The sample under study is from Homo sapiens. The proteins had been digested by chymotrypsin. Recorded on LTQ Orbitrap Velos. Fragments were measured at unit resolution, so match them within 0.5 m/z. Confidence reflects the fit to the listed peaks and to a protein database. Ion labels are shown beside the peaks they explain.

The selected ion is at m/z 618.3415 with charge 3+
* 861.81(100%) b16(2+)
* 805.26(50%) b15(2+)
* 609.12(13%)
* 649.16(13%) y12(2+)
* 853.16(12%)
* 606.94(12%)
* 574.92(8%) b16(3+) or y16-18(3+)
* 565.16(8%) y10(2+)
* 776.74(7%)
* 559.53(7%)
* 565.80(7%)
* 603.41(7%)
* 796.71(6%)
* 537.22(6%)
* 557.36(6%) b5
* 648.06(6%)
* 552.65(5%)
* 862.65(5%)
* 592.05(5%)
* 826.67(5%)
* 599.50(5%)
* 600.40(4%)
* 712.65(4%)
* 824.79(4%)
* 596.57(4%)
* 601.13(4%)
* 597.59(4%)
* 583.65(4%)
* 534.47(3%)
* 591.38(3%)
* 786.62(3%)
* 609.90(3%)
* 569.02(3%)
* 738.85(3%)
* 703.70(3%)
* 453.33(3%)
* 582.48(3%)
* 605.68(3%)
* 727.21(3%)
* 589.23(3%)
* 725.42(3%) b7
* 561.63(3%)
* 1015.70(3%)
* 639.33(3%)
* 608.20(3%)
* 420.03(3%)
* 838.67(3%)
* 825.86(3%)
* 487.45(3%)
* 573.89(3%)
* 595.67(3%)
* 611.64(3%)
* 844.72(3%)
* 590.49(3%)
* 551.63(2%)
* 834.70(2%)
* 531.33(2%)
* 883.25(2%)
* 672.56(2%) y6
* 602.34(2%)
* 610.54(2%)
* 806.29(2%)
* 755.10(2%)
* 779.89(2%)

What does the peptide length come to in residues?
Residues: 17.

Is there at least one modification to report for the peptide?
None to report.

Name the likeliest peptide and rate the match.
IKNSNPALNDNLEKGLL
Probability: 99%

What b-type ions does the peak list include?
b5, b7, b15 and b16.